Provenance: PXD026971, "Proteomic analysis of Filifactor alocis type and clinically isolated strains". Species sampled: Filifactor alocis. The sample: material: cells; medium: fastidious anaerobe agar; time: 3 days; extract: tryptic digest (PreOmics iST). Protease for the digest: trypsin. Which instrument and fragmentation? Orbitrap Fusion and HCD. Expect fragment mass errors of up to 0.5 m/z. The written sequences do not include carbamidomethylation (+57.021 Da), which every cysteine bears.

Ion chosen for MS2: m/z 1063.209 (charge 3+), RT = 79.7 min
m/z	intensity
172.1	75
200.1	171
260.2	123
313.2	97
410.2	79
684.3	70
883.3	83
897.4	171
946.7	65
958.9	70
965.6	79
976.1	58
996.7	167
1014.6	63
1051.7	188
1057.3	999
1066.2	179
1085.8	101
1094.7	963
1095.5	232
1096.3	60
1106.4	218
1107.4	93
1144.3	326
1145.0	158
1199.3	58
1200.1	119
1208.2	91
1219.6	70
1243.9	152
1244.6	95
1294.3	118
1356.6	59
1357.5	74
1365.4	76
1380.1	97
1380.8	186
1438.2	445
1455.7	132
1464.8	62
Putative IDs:
- QAIDGDTAQVGPQIGEHLHLPAVTYAEDIK as its M+1 isotope | 0.90
Mods: none
Chemical formula: C140H220N38O47
Calculated monoisotopic mass: 3185.5993 Da
Matched intensity: 54%
Bond coverage: 14 of 29
Protein: Electron transfer flavoprotein small subunit (HMPREF0389_00743, D6GPX0)
Location: 118-147
Labelled peaks: 260.2 (y2+); 1106.4 (y10+); 1219.6 (y11+); 1356.6 (y12+); 897.4 (y16++); 1066.2 (y19++); 1094.7 (y20++); 1144.3 (y21++); 1208.2 (y22++); 1243.9 (y23++); 1294.3 (y24++); 1380.1 (y26++); 958.9 (y27+++); 996.7 (y28+++); 200.1 (b2+); 313.2 (b3+); 1085.8 (y20-H2O++); 1199.3 (y22-H2O++); 410.2 (b4-H2O+); 684.3 (b7-NH3+); 883.3 (b9-NH3+); 172.1 (a2+); 1107.4 (y10+ isotope)